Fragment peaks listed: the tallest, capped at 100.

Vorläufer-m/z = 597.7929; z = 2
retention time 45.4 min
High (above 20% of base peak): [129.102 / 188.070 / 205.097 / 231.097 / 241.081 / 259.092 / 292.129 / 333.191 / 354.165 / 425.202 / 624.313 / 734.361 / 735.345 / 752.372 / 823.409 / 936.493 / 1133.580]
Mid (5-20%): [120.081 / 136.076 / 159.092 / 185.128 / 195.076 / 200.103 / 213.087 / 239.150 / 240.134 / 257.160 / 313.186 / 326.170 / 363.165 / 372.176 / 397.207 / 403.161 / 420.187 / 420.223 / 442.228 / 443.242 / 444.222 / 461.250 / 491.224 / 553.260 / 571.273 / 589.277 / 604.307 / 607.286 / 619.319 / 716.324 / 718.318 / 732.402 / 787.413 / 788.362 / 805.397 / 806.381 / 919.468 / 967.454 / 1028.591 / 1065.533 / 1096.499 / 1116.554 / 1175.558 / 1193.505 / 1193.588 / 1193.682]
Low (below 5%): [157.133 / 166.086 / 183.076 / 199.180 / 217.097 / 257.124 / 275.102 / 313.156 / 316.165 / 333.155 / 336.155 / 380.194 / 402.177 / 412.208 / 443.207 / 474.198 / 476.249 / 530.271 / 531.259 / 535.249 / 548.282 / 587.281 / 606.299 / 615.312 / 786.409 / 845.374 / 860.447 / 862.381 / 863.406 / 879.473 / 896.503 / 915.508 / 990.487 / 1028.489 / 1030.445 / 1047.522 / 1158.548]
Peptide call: EELAQYQKW
P(correct): 99%
Close rivals: none in contention
Mass error: -0.4 ppm
Bond coverage: 8 of 8
From protein: Structural maintenance of chromosomes protein 3 (SMC3, Q9UQE7)
Order not shown by the fragments: none
Annotated peaks: 823.409 y6, 936.493 y7, 354.165 b3-18, 333.191 y2, 624.313 y4, 752.372 y5, 259.092 b2, 735.345 y5-17, 425.202 b4-18, 231.097 a2, 241.081 b2-18, 292.129 int(QY), 205.097 y1, 372.176 b3, 806.381 y6-17, 461.250 y3, 919.468 y7-17, 716.324 b6-18, 444.222 y3-17, 553.260 b5-18, 200.103 int(AQ), 159.092 Imm-W, 420.223 int(YQK), 313.186 int(LAQ), 589.277 precursor-17^2, 257.160 int(QK), 363.165 int(AQY), 491.224 int(AQYQ), 420.187 int(QYQ), 136.076 Imm-Y, 571.273 b5, 443.242 y3-18, 442.228 int(ELAQ), 185.128 int(LA), 1065.533 y8, 607.286 y4-17, 157.133 int(LA-28), 548.282 int(QYQK), 412.208 y6^2, 316.165 y2-17, 476.249 int(LAQY), 990.487 b8, 845.374 b7-17, 606.299 y4-18, 1047.522 y8-18

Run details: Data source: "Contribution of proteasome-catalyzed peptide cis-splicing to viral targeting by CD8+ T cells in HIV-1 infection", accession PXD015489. Species sampled: Homo sapiens. Sample details: strain: C8166; material: T cell line cells; treatment: uninfected; extract: HLA class I-bound peptides (W6/32 immunoprecipitation). The peptides were not produced by a protease digestion step. These spectra were measured on Orbitrap Fusion Lumos.